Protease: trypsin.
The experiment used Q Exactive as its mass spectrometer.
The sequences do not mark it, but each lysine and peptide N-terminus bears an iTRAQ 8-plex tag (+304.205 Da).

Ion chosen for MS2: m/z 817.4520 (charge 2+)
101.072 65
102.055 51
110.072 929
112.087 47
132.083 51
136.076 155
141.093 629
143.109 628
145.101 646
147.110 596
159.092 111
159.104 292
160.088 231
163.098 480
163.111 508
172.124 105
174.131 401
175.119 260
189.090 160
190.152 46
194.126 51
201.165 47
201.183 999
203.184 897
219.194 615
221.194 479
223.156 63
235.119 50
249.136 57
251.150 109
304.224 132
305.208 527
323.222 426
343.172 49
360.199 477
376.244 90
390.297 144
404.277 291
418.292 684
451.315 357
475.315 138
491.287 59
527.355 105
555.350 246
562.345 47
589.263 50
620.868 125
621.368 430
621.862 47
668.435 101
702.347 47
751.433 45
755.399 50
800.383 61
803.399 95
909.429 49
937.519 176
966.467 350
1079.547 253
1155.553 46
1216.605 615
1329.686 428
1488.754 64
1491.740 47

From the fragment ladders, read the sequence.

The precursor has m/z 817.4520 and charge 2+, which gives a neutral mass of 1632.889 Da.

Start at 19.018 (water plus a proton) and follow the y series from the C-terminus:
y1 175.119: +156.101 = R
y3 360.199: +185.080 = a gap that could be A + N, or G + Q
y5 589.263: +229.064 = a gap that could be D + N
y6 702.347: +113.084 = L/I
y7 803.399: +101.052 = T
y8 966.467: +163.068 = Y
y9 1079.547: +113.080 = L/I
y10 1216.605: +137.058 = H
MH+ - last y ion: 417.29 = L/I with the terminal +304.21

The b ladder begins at 1.007 (a proton) and is read from the N-terminus:
b1 418.292: +417.285 = L/I with the terminal +304.21
b2 555.350: +137.058 = H
b3 668.435: +113.085 = L/I

These singly charged ions give only part of the sequence: LHLYTL(229.064 Da)(185.080 Da)R. Any L could be I.

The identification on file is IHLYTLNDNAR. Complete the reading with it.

229.064 = ND (calculated 229.070)
185.080 = NA (calculated 185.080)
Its calculated mass is 1632.889 Da, and the precursor gives 1632.889.

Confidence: 99%
Ion assignments:
175.119 → y1 +R
360.199 → y3 +NA
589.263 → y5 +ND
702.347 → y6 +L
803.399 → y7 +T
966.467 → y8 +Y
1079.547 → y9 +L
1216.605 → y10 +H
418.292 → b1 +I
555.350 → b2 +H
668.435 → b3 +L
343.172 → y3-NH3
390.297 → a1
527.355 → a2
491.287 → LYTL internal
110.072 → imm H
112.087 → imm R-NH3
136.076 → imm Y